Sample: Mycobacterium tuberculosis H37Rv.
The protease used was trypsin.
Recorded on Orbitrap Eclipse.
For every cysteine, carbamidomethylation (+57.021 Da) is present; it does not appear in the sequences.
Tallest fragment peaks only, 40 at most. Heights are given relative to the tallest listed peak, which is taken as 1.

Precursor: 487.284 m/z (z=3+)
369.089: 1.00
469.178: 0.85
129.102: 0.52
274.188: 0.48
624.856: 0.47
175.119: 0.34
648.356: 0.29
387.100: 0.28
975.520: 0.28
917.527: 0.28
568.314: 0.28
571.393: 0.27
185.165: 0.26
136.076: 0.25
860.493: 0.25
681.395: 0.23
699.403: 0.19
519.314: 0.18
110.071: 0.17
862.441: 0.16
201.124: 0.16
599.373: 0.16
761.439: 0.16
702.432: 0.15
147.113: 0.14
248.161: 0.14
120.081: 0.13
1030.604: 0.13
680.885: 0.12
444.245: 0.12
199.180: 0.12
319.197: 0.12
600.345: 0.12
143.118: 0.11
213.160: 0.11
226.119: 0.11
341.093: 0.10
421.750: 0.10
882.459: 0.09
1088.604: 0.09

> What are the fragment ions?
y(1) +K	147.113
y(2) +T	248.161
y(3) +A	319.197
y(5) +SL	519.314
y(6) +E	648.356
y(7) +I	761.439
y(9) +GV	917.527
y(10) +L	1030.604
y(13)++ +SDK	680.885
b(7)	699.403
y(1)-H2O	129.102
y(8)-H2O++	421.750
b(7)-H2O	681.395
int(SDKL)	444.245

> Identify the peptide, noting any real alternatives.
{"VSDKLGVIESLATK": 0.99}

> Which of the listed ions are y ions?
y1, y2, y3, y5, y6, y7, y9, y10 and y13.

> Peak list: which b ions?
b7.